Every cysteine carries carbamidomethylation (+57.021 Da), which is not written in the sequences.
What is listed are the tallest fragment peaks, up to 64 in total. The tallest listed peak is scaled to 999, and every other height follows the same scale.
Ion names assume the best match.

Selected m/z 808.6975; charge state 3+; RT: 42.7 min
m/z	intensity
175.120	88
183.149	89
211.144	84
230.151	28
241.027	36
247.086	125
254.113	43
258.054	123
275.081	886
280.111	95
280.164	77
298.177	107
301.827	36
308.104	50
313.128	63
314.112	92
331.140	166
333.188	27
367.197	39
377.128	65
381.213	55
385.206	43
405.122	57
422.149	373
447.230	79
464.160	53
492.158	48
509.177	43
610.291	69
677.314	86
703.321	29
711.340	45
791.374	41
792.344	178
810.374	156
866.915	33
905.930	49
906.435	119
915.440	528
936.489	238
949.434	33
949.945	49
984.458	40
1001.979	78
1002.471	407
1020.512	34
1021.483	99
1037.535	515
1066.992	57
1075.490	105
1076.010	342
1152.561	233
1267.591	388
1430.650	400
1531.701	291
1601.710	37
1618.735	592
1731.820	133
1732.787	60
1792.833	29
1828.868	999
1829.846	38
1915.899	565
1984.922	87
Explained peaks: 175.12 (y1 +R); 333.19 (y3 +SA); 447.23 (y4 +N); 610.29 (y5 +Y); 711.34 (y6 +T); 936.49 (y8 +KP); 1037.54 (y9 +T); 1152.56 (y10 +D); 1267.59 (y11 +D); 1430.65 (y12 +Y); 1531.70 (y13 +T); 1618.74 (y14 +S); 1731.82 (y15 +L); 1828.87 (y16 +P); 1915.90 (y17 +S); 1001.98 (y18 2+ +S); 275.08 (b2 +NC); 422.15 (b3 +F); 509.18 (b4 +S); 791.37 (y7-NH3); 1020.51 (y9-NH3); 1601.71 (y14-NH3); 905.93 (y16-H2O 2+); 949.95 (y17-NH3 2+); 1984.92 (y18-H2O); 1066.99 (y19-NH3 2+); 258.05 (b2-NH3); 405.12 (b3-NH3); 492.16 (b4-NH3); 247.09 (a2); 183.15 (internal PL-CO); 211.14 (internal PL); 230.15 (internal TK); 280.11 (internal CF-CO); 280.16 (internal SPL-H2O); 298.18 (internal SPL); 308.10 (internal CF); 385.21 (internal SSPL); 677.31 (internal PLSTYD)
Best candidate: NCFSSPLSTYDDTKPTYNSAR - high
Chemical formula: C103H154N28O38S
Calculated mass: 2423.0700 Da
Intensity explained: 72%
Cleavages seen: 17 of 20
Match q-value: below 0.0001
From protein: SET domain-containing protein (SMACR_01560, A0A8S8ZWZ7)
Precursor neutral mass: 2423.071 Da

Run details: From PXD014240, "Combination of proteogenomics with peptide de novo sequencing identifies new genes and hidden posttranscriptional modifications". The sample originates from Sordaria macrospora. The digesting enzyme was trypsin.